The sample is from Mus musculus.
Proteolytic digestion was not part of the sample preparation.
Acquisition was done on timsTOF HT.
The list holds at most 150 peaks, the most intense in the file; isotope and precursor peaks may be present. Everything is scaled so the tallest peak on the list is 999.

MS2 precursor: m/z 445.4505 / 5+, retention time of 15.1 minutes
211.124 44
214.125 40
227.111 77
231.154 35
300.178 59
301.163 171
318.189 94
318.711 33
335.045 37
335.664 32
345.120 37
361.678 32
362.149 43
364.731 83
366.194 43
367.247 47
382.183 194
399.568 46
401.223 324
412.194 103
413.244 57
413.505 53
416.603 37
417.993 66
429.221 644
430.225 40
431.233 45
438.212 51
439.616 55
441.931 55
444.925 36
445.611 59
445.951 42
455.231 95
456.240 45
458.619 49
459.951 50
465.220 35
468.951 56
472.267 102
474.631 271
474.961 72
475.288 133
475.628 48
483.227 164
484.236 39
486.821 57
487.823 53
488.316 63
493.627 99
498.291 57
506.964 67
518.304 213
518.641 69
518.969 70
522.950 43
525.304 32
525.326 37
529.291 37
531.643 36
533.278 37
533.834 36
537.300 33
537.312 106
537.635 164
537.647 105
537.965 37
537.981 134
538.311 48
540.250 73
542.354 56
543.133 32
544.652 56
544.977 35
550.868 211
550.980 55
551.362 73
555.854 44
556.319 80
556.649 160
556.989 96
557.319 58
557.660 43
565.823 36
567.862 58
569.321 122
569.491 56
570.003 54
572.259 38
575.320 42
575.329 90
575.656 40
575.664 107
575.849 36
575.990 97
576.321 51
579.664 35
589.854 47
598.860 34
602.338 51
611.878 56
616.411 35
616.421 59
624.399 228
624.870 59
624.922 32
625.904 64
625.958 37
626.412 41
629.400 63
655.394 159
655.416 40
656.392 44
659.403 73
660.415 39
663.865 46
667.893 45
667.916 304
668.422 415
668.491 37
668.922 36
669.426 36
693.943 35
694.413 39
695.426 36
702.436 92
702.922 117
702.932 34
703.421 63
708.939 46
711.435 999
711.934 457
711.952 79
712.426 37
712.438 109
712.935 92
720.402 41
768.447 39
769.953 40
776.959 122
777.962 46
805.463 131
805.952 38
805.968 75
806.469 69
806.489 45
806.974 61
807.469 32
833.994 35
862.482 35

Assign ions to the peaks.
488.316 (y4), 616.421 (y5 +K), 486.821 (y8(2+) +TRV), 550.868 (y9(2+) +K), 624.399 (y10(2+) +F), 416.603 (y10(3+)), 667.916 (y11(2+) +S), 711.435 (y12(2+) +S), 474.631 (y12(3+)), 776.959 (y13(2+) +M), 518.304 (y13(3+)), 805.463 (y14(2+) +G), 537.312 (y14(3+)), 556.319 (y15(3+) +G), 862.482 (y16(2+) +G), 575.329 (y16(3+)), 301.163 (b3 +RGS), 429.221 (b4 +Q), 542.354 (y9-NH3(2+)), 659.403 (y11-NH3(2+)), 702.436 (y12-H2O(2+)), 702.922 (y12-NH3(2+)), 768.447 (y13-NH3(2+)), 412.194 (b4-NH3), 483.227 (b5-NH3), 540.250 (b6-NH3), 401.223 (a4), 430.225 (b4+i), 474.961 (y12(3+)+i), 518.641 (y13(3+)+i), 537.647 (y14(3+)+i), 537.981 (y14(3+)+2i), 538.311 (y14(3+)+3i), 556.649 (y15(3+)+i), 556.989 (y15(3+)+2i), 557.319 (y15(3+)+3i), 575.664 (y16(3+)+i), 668.422 (y11(2+)+i), 668.922 (y11(2+)+2i), 669.426 (y11(2+)+3i), 702.932 (y12-H2O(2+)+i), 703.421 (y12-NH3(2+)+i), 711.934 (y12(2+)+i), 712.438 (y12(2+)+2i), 712.935 (y12(2+)+3i), 805.968 (y14(2+)+i), 806.469 (y14(2+)+2i), 806.974 (y14(2+)+3i)

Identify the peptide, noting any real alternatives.
RGSQAGGGMSSFKTRVKSRIL, probability 0.99

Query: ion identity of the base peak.
The signal at m/z 711.435 corresponds to y12(2+), namely the last 12 residues (SSFKTRVKSRIL), charge 2+.